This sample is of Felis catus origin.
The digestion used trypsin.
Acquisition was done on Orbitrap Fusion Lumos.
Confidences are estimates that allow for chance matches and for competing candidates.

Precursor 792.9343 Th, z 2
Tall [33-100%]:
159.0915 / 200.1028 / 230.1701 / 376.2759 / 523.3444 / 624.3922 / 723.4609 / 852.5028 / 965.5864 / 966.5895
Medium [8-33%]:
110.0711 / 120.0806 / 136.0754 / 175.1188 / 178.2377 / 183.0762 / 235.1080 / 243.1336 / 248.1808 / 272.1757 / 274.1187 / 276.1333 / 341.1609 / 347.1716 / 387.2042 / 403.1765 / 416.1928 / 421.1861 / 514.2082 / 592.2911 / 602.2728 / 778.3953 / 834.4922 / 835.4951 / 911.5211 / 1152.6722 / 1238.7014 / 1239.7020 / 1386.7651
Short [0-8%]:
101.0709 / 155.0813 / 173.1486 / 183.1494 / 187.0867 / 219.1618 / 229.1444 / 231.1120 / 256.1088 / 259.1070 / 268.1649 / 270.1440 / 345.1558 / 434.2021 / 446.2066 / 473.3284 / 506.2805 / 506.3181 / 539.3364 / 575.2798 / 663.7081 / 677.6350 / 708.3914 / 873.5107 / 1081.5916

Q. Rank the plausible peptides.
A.
#1 AQFSWIEVTFK(+229.16) (almost certain)

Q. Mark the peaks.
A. 101.0709 is immonium Q, 120.0806 is immonium F, 159.0915 is immonium W, 183.0762 is b2-NH3, 200.1028 is b2, 230.1701 is cleaved tag, 235.1080 is internal-FS, 243.1336 is internal-IE, 256.1088 is internal-SW-H2O, 274.1187 is internal-SW, 276.1333 is internal-QF, 347.1716 is b3, 376.2759 is y1, 387.2042 is internal-SWI, 403.1765 is internal-FSW-H2O, 416.1928 is b4-H2O, 421.1861 is internal-FSW, 434.2021 is b4, 506.3181 is y2-NH3, 523.3444 is y2, 602.2728 is b5-H2O, 624.3922 is y3, 723.4609 is y4, 834.4922 is y5-H2O, 852.5028 is y5, 965.5864 is y6, 1238.7014 is y8